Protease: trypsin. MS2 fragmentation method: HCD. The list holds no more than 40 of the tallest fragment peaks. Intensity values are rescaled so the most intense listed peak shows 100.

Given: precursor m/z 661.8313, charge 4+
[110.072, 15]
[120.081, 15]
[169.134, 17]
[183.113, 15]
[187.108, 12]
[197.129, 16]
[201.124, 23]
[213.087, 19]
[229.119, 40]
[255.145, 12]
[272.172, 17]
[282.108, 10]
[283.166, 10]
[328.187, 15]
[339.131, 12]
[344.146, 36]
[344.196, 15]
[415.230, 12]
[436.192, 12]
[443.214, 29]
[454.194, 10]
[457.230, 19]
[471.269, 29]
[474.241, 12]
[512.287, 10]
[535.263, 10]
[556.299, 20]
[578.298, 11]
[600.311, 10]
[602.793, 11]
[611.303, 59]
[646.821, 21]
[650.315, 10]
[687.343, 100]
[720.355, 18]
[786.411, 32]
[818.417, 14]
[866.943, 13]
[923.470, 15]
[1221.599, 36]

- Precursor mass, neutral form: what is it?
  2643.296 Da, found by subtracting 1.00728 from the m/z and multiplying the difference by 4.

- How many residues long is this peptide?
  It contains 25 residues.

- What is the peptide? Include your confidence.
  1. LDLDVPDSGPPVFAPSNHVSEAQPR (confidence 0.99)

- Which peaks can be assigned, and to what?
  110.072 immonium H; 120.081 immonium F; 169.134 int(VP-CO); 187.108 int(VS); 197.129 int(VP); 201.124 a2; 213.087 int(PD); 229.119 b2; 255.145 y2-NH3; 272.172 y2; 328.187 int(LDV); 344.146 int(DLD); 344.196 int(PVF); 436.192 int(PSNH); 443.214 int(DLDV); 454.194 int(PDSGP); 457.230 b4; 471.269 y4; 512.287 int(PPVFA); 535.263 int(PSNHV); 556.299 b5; 578.298 y16³⁺; 600.311 y5; 602.793 y11-NH3²⁺; 611.303 y11²⁺; 646.821 y12²⁺; 687.343 y6; 720.355 y13²⁺; 786.411 y7; 818.417 y15²⁺; 866.943 y16²⁺; 923.470 y8; 1221.599 y11

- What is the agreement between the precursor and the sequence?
  The calculated m/z comes out at 661.8305, for an error of +1.2 ppm.

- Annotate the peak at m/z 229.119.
  Peak m/z 229.119 -> b2: the first 2 residues (LD), charge 1+.

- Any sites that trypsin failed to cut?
  The peptide contains none.

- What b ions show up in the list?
  b2, b4 and b5.